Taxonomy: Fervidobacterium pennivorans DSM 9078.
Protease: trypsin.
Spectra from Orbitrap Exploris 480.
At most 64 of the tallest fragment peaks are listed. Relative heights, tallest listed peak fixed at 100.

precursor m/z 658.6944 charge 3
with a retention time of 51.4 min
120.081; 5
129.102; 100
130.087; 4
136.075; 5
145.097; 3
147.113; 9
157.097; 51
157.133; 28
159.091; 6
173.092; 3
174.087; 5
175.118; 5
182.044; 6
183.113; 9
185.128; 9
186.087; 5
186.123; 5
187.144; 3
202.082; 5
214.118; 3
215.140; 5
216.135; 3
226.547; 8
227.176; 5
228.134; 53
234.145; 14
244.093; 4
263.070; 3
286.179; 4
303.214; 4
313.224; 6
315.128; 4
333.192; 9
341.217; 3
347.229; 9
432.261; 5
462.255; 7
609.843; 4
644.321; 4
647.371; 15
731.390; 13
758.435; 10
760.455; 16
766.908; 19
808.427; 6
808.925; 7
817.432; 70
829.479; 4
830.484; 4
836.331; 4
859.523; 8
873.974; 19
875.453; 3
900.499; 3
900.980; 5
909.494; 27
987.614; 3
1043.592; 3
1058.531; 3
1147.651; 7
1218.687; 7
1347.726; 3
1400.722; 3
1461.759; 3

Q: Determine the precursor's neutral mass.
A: 1973.061 Da, found by subtracting 1.00728 from the m/z and multiplying the difference by 3.

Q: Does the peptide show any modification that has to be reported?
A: Yes, the following: carbamidomethylation on C10.

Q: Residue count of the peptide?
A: It has 19 residues.

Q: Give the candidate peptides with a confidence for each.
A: GVAITANEAC(+57.02)KVLGKDISK
Certainty: 0.99

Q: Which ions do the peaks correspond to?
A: 129.102 (a2), 130.087 (y1-NH3), 145.097 (internal-TA-CO), 147.113 (y1), 157.097 (b2), 157.133 (internal-AI-CO), 173.092 (internal-TA), 185.128 (internal-AI), 186.087 (internal-AN), 186.123 (internal-GK), 187.144 (internal-IT-CO), 215.140 (internal-IT), 216.135 (y2-H2O), 228.134 (b3), 234.145 (y2), 244.093 (internal-NE), 313.224 (a4), 315.128 (internal-ANE), 341.217 (b4), 347.229 (y3), 462.255 (y4), 609.843 (y11++), 647.371 (y6), 731.390 (y13++), 760.455 (y7), 766.908 (y14++), 808.427 (y15-H2O++), 808.925 (y15-NH3++), 817.432 (y15++), 859.523 (y8), 873.974 (y16++), 900.980 (y17-NH3++), 909.494 (y17++), 987.614 (y9), 1147.651 (y10), 1218.687 (y11), 1347.726 (y12), 1461.759 (y13)

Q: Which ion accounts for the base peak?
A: At m/z 129.102: a2, corresponding to the first 2 residues (GV), charge 1+, minus CO.

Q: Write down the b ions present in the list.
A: b2, b3 and b4.